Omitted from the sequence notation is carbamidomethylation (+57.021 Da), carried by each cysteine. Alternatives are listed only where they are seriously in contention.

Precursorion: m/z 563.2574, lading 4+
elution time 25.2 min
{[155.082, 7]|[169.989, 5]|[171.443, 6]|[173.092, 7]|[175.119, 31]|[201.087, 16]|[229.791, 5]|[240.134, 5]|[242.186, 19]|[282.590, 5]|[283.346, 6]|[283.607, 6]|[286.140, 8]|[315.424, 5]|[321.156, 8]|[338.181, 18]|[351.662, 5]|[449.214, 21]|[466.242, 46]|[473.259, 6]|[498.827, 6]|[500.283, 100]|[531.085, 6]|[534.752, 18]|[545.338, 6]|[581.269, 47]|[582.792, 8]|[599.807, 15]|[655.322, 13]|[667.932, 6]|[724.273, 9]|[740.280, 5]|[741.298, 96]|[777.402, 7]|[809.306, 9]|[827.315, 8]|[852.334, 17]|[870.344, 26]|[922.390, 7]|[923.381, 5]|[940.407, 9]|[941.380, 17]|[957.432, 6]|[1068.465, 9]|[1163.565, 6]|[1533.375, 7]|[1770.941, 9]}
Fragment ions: 741.298: y5, 581.269: y4, 466.242: y3, 175.119: y1, 870.344: y6, 449.214: y3-NH3, 242.186: b2, 338.181: y2, 534.752: b10^2, 852.334: y6-H2O, 941.380: y7, 201.087: EA internal, 655.322: b12^2, 724.273: y5-NH3, 940.407: y16^2, 321.156: y2-NH3, 173.092: EA-CO internal, 1163.565: b11-H2O
Rank 1: LKEAEESHGSLQAECDQYR
Confidence: 99%
PTMs: only the fixed ones
Molecular formula: C92H144N28O36S
Calculated mass: 2249.0019 Da
Error: -0.6 ppm
Matched intensity: 60%
Neutral mass: 2249.000 Da

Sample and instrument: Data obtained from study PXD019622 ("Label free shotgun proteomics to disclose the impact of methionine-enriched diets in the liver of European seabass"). The sample under study is from Dicentrarchus labrax. Sample conditions: material: liver; time: 85 days of feeding. The digest was prepared with trypsin. Instrument: Q Exactive.